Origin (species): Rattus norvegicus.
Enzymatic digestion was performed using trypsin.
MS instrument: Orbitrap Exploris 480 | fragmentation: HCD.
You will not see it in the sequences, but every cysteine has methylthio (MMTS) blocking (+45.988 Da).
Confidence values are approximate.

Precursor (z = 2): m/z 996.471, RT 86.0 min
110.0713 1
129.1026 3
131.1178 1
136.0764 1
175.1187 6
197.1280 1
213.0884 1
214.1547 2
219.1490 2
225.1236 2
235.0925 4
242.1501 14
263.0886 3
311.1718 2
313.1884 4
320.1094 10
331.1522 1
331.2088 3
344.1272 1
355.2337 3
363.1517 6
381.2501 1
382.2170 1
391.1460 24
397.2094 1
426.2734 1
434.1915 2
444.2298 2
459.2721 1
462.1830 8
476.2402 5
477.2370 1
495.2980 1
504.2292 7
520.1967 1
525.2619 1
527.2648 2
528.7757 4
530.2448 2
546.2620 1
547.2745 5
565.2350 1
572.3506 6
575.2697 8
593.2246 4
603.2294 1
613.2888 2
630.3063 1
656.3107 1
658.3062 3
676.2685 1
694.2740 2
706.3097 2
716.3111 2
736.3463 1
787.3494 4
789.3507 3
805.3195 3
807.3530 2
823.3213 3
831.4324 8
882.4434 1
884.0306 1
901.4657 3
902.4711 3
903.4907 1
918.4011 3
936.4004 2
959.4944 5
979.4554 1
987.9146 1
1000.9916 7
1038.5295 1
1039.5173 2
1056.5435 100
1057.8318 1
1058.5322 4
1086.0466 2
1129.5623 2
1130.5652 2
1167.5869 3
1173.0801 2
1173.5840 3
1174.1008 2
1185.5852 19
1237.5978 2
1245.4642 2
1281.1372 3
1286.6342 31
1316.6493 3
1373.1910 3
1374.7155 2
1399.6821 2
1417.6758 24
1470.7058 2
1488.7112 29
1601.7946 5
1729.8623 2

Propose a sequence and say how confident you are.
CIGAIAMTEPGAGSDLQGVR
Estimated probability: 99%
Also possible: none

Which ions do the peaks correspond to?
175.1187 -> y1, 214.1547 -> LQ-CO internal, 235.0925 -> a2, 242.1501 -> LQ internal, 263.0886 -> b2, 313.1884 -> GAIA internal, 320.1094 -> b3, 331.2088 -> y3, 355.2337 -> IGAI internal, 363.1517 -> a4, 391.1460 -> b4, 459.2721 -> y4, 504.2292 -> b5, 528.7757 -> y11++, 547.2745 -> a6, 572.3506 -> y5, 575.2697 -> b6, 706.3097 -> b7, 736.3463 -> y15-NH3++, 789.3507 -> b8-H2O, 807.3530 -> b8, 831.4324 -> y8, 902.4711 -> y9, 936.4004 -> b9, 959.4944 -> y10, 1038.5295 -> y11-H2O, 1039.5173 -> y11-NH3, 1056.5435 -> y11, 1185.5852 -> y12, 1286.6342 -> y13, 1417.6758 -> y14, 1470.7058 -> y15-H2O, 1488.7112 -> y15, 1601.7946 -> y16, 1729.8623 -> y18

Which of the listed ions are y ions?
y1, y3, y4, y5, y8, y9, y10, y11, y12, y13, y14, y15, y16 and y18.

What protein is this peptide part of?
Long-chain specific acyl-CoA dehydrogenase, mitochondrial (Acadl, P15650), residues 166 to 185.